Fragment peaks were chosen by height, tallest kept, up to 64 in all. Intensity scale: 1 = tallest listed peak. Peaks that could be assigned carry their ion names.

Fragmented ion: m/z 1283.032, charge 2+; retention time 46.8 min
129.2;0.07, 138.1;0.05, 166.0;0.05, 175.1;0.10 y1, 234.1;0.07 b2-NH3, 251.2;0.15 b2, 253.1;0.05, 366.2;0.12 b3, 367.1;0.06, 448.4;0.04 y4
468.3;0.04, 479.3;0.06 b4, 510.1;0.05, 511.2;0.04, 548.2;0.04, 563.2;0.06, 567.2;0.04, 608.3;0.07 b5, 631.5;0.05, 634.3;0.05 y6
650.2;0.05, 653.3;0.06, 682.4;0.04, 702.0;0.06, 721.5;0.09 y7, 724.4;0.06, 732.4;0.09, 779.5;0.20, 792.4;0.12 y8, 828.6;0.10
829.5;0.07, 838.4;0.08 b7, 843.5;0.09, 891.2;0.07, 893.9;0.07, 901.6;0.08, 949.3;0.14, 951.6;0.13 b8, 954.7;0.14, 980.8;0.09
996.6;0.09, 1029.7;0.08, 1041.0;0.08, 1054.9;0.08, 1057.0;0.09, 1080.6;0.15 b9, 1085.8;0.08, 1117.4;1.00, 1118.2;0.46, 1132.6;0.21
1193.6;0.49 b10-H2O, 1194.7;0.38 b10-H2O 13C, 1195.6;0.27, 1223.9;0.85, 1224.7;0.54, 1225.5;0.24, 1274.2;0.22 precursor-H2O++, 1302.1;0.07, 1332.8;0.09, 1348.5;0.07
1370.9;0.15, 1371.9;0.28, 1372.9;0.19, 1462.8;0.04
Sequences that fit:
* IHDLEDDLEMSSDASDASGEEGSR	99%
Mods: none | Elemental formula: C100H157N29O48S | From protein: General transcription factor IIF subunit 1 (Gtf2f1, Q3THK3) | Precursor neutral mass: 2564.049 Da | Order not shown by the fragments: I1-H2, M10-D16, G19-E20, E21-S23

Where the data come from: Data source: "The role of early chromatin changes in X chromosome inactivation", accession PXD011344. The sample under study is from Mus musculus. The peptides result from digestion with trypsin. The instrument was Orbitrap Fusion, and the fragmentation method was HCD. Low-resolution MS/MS; allow 0.5 m/z on fragment masses.